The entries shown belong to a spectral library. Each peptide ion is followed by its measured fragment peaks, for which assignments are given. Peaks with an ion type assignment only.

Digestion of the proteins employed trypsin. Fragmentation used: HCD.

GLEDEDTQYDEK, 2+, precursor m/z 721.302
(143.118 1.00) <a2>|(147.112 0.10) <y1>|(171.113 0.47) <b2>|(199.070 0.05) <DT-H2O internal>|(217.081 0.06) <DT internal>
(227.065 0.14) <ED-H2O internal>|(230.114 0.03) <TQ internal>|(243.134 0.03) <LE internal>|(245.076 0.20) <ED internal>|(258.145 0.26) <y2-H2O>
(276.155 0.26) <y2>|(300.155 0.05) <b3>|(327.129 0.03) <DTQ-H2O internal>|(345.139 0.03) <DTQ internal>|(391.183 0.22) <y3>
(461.155 0.03) <DEDT internal>|(554.246 0.40) <y4>|(664.297 0.03) <y5-H2O>|(665.281 0.14) <y5-NH3>|(682.304 0.13) <y5>
(783.350 0.28) <y6>|(881.355 0.04) <y7-NH3>|(898.376 0.41) <y7>|(1009.413 0.08) <y8-H2O>|(1027.426 0.18) <y8>
(1124.447 0.04) <y9-H2O>|(1142.444 0.52) <y9>|(1253.474 0.12) <y10-H2O>|(1271.495 0.23) <y10>
How sure: very strong, 99%

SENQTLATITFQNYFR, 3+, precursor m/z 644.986
(175.119 0.19) <y1>|(187.144 0.20) <TL-CO internal>|(189.087 0.22) <a2>|(197.128 0.04) <TL-H2O internal>|(215.139 0.14) <TL internal>
(217.082 0.16) <b2>|(221.128 0.17) <TF-CO internal>|(243.109 0.18) <NQ internal>|(249.123 0.06) <TF internal>|(276.135 0.07) <FQ internal>
(298.177 0.03) <TIT-H2O internal>|(305.160 0.07) <y2-NH3>|(316.188 0.03) <TIT internal>|(322.188 0.16) <y2>|(326.146 0.07) <NQT-H2O internal>
(331.125 0.04) <b3>|(344.157 0.06) <NQT internal>|(457.242 0.03) <NQTL internal>|(459.186 0.07) <b4>|(485.250 0.17) <y3>
(542.221 0.08) <b5-H2O>|(560.230 0.13) <b5>|(582.270 0.06) <y4-NH3>|(599.292 0.45) <y4>|(655.306 0.10) <b6-H2O>
(673.314 0.08) <b6>|(710.326 0.21) <y5-NH3>|(726.342 0.03) <b7-H2O>|(727.348 0.70) <y5>|(827.394 0.17) <b8-H2O>
(828.380 0.10) <b8-NH3>|(857.397 0.03) <y6-NH3>|(874.419 0.73) <y6>|(958.438 0.14) <y7-NH3>|(975.466 1.00) <y7>
(1088.550 0.14) <y8>|(1189.606 0.10) <y9>|(1260.646 0.07) <y10>
How sure: very strong, 99%

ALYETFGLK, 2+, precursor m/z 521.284
(147.113 0.14) <y1>|(157.134 0.92) <a2>|(185.129 0.23) <b2>|(221.128 0.02) <TF-CO internal>|(249.122 0.02) <TF internal>
(260.197 0.07) <y2>|(265.118 0.15) <YE-CO internal>|(293.113 0.15) <YE internal>|(306.146 0.07) <TFG internal>|(317.218 0.25) <y3>
(376.150 0.05) <YET-H2O internal>|(394.161 0.07) <YET internal>|(419.228 0.02) <TFGL internal>|(464.290 0.12) <y4>|(565.335 0.40) <y5>
(676.368 0.08) <y6-H2O>|(694.378 0.39) <y6>|(839.429 0.02) <y7-H2O>|(857.444 1.00) <y7>
How sure: very strong, 99%